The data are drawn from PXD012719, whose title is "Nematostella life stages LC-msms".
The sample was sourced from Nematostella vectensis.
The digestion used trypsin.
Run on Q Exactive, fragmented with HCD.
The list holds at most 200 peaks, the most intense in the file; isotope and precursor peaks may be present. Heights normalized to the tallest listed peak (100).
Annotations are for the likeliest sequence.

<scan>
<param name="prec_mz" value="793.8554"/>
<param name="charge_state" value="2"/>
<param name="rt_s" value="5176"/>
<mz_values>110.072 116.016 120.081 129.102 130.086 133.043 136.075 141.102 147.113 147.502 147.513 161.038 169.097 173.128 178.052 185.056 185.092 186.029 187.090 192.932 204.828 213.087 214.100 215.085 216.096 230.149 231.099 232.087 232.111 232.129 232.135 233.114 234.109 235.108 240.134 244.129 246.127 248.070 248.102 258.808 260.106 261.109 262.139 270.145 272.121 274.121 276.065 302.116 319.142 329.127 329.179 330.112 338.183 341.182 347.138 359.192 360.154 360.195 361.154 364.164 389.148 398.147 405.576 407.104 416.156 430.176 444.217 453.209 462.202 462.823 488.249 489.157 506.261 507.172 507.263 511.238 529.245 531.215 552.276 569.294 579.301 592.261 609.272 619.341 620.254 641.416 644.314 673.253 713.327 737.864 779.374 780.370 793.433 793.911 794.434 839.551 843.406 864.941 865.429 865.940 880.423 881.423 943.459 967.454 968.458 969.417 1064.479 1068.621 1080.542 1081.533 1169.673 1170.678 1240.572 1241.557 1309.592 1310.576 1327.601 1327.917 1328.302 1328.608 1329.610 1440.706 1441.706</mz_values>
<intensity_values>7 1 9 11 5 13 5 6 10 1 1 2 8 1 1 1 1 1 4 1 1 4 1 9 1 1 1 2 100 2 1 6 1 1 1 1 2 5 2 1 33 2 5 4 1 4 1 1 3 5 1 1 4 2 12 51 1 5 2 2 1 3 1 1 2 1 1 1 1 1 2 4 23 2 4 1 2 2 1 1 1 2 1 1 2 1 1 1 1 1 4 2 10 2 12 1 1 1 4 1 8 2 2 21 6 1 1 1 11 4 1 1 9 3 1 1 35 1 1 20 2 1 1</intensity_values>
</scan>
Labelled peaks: 147.113 is y1 +K, 262.139 is y2 +D, 359.192 is y3 +P, 506.261 is y4 +F, 619.341 is y5 +I, 779.374 is y6 +C(cam), 880.423 is y7 +T, 967.454 is y8 +S, 1080.542 is y9 +L, 1240.572 is y10 +C(cam), 1327.601 is y11 +S, 260.106 is b2 +C(cam)V, 347.138 is b3 +S, 507.172 is b4 +C(cam), 620.254 is b5 +L, 129.102 is y1-H2O, 130.086 is y1-NH3, 244.129 is y2-H2O, 341.182 is y3-H2O, 488.249 is y4-H2O, 1309.592 is y11-H2O, 1310.576 is y11-NH3, 329.127 is b3-H2O, 489.157 is b4-H2O, 133.043 is a1, 232.111 is a2, 319.142 is a3, 592.261 is a5, 185.092 is int. PD-CO, 213.087 is int. PD, 246.127 is int. C(cam)L-CO, 248.070 is int. SC(cam), 274.121 is int. C(cam)L, 360.154 is int. FPD, 361.154 is int. SC(cam)L, 462.202 is int. C(cam)LST, 120.081 is immonium F, 233.114 is a2 13C, 261.109 is b2 13C, 360.195 is y3 13C, 507.263 is y4 13C, 780.370 is y6 13C, 881.423 is y7 13C, 968.458 is y8 13C, 1328.608 is y11 13C, 1329.610 is y11 13C2
Sequence: C(cam)VSC(cam)LSTC(cam)IFPDK
Posterior probability: 99%
Mods: carbamidomethylation on C1, carbamidomethylation on C4 and carbamidomethylation on C8
Formula: C66H107N17O22S3
Precursor mass error: +1.5 ppm
Cleavages seen: 11 of 12
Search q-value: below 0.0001
Taxon: Nematostella vectensis
Stretches of unproven order: C1-V2